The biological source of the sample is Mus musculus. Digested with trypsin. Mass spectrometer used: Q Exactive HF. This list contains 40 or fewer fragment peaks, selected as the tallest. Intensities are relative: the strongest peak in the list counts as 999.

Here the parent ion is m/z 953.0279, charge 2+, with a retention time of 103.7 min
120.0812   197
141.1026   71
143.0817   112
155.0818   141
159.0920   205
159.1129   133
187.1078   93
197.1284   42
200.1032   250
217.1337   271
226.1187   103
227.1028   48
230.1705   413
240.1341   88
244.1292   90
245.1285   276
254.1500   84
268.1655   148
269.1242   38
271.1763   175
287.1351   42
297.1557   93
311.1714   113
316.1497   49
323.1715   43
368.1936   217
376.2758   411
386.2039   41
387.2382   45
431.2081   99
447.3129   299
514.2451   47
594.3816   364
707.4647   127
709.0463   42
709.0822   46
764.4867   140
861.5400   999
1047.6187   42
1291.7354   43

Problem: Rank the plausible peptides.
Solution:
  AAGVSVEPFWPGLFAK[+229.1629]: confident

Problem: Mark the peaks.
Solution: y1 = 376.2758; y2 = 447.3129; y3 = 594.3816; y4 = 707.4647; y5 = 764.4867; y6 = 861.5400; y7 = 1047.6187; y9 = 1291.7354; b2 = 143.0817; b3 = 200.1032; b5 = 386.2039; b5-H2O = 368.1936; internal-PG = 155.0818; internal-VS-CO = 159.1129; internal-VS = 187.1078; internal-PF-CO = 217.1337; internal-GVS-H2O = 226.1187; internal-EP = 227.1028; internal-GVS = 244.1292; internal-PF = 245.1285; internal-PGL = 268.1655; internal-SVE = 316.1497; internal-PFW = 431.2081; F immonium = 120.0812; W immonium = 159.0920; intact tag = 230.1705